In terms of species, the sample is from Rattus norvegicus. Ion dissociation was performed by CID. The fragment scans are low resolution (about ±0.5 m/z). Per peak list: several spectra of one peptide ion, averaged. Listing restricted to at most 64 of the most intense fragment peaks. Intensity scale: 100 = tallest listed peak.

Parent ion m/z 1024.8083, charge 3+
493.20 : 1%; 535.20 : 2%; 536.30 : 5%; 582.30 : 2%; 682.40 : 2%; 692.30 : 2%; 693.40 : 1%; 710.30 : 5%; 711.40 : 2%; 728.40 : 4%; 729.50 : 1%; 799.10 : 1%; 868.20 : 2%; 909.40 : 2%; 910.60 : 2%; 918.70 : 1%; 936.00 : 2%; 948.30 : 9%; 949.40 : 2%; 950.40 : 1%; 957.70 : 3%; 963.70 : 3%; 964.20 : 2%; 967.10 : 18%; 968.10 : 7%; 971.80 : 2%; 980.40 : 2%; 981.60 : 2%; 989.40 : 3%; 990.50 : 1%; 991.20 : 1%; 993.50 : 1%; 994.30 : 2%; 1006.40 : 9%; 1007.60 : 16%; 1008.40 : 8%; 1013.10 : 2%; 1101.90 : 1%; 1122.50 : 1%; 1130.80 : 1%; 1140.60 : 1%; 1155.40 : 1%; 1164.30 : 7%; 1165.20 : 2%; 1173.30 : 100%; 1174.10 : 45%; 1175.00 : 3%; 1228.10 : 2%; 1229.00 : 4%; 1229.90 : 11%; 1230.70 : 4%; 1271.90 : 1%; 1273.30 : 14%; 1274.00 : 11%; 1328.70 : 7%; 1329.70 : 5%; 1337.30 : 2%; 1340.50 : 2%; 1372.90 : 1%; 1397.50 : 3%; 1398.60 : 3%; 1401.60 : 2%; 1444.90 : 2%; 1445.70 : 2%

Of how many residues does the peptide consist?
It contains 30 residues.

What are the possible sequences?
- LASGAQSIPTDVPTHAEGPSSEEEGFAMEK - 99%

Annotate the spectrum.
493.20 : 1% unassigned; 535.20 : 2% y9++; 536.30 : 5% unassigned; 582.30 : 2% unassigned; 682.40 : 2% y6; 692.30 : 2% unassigned; 693.40 : 1% unassigned; 710.30 : 5% unassigned; 711.40 : 2% unassigned; 728.40 : 4% b8; 729.50 : 1% b8 iso1; 799.10 : 1% unassigned; 868.20 : 2% unassigned; 909.40 : 2% unassigned; 910.60 : 2% unassigned; 918.70 : 1% unassigned; 936.00 : 2% unassigned; 948.30 : 9% unassigned; 949.40 : 2% unassigned; 950.40 : 1% unassigned; 957.70 : 3% unassigned; 963.70 : 3% y28+++; 964.20 : 2% unassigned; 967.10 : 18% y18++; 968.10 : 7% unassigned; 971.80 : 2% unassigned; 980.40 : 2% unassigned; 981.60 : 2% unassigned; 989.40 : 3% unassigned; 990.50 : 1% unassigned; 991.20 : 1% unassigned; 993.50 : 1% unassigned; 994.30 : 2% unassigned; 1006.40 : 9% unassigned; 1007.60 : 16% y19-H2O++; 1008.40 : 8% unassigned; 1013.10 : 2% unassigned; 1101.90 : 1% unassigned; 1122.50 : 1% unassigned; 1130.80 : 1% unassigned; 1140.60 : 1% unassigned; 1155.40 : 1% unassigned; 1164.30 : 7% unassigned; 1165.20 : 2% unassigned; 1173.30 : 100% y22++; 1174.10 : 45% unassigned; 1175.00 : 3% unassigned; 1228.10 : 2% unassigned; 1229.00 : 4% unassigned; 1229.90 : 11% y23++; 1230.70 : 4% unassigned; 1271.90 : 1% unassigned; 1273.30 : 14% y24++; 1274.00 : 11% unassigned; 1328.70 : 7% unassigned; 1329.70 : 5% unassigned; 1337.30 : 2% y25++; 1340.50 : 2% unassigned; 1372.90 : 1% unassigned; 1397.50 : 3% y13; 1398.60 : 3% y13 iso1; 1401.60 : 2% unassigned; 1444.90 : 2% unassigned; 1445.70 : 2% unassigned